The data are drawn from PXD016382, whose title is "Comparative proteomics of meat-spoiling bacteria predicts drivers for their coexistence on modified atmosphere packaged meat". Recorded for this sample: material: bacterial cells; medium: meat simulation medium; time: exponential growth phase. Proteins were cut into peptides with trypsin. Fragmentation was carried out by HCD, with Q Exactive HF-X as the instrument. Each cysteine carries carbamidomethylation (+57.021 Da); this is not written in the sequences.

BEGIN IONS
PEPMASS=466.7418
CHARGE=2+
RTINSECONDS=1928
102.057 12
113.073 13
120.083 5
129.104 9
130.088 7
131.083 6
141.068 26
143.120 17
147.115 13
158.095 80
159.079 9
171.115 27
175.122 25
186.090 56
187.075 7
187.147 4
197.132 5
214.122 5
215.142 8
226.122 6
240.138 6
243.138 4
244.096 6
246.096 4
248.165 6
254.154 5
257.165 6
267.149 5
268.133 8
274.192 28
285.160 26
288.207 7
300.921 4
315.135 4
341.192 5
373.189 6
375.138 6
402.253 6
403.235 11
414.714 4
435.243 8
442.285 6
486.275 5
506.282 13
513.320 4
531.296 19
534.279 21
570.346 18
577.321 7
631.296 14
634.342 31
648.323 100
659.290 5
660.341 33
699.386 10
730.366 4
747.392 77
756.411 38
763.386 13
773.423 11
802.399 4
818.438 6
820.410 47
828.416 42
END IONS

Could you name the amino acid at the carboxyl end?
R, arginine.

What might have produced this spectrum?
{"NAVNMEVR": "firm"}

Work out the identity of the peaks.
102.057 is imm. E | 143.120 is AV-CO internal | 158.095 is a2 | 171.115 is AV internal | 175.122 is y1 | 186.090 is b2 | 214.122 is VN internal | 246.096 is NM internal | 257.165 is a3 | 267.149 is b3-H2O | 268.133 is b3-NH3 | 274.192 is y2 | 285.160 is b3 | 375.138 is NME internal | 403.235 is y3 | 534.279 is y4 | 631.296 is y5-NH3 | 648.323 is y5 | 659.290 is b6 | 730.366 is y6-NH3 | 747.392 is y6 | 818.438 is y7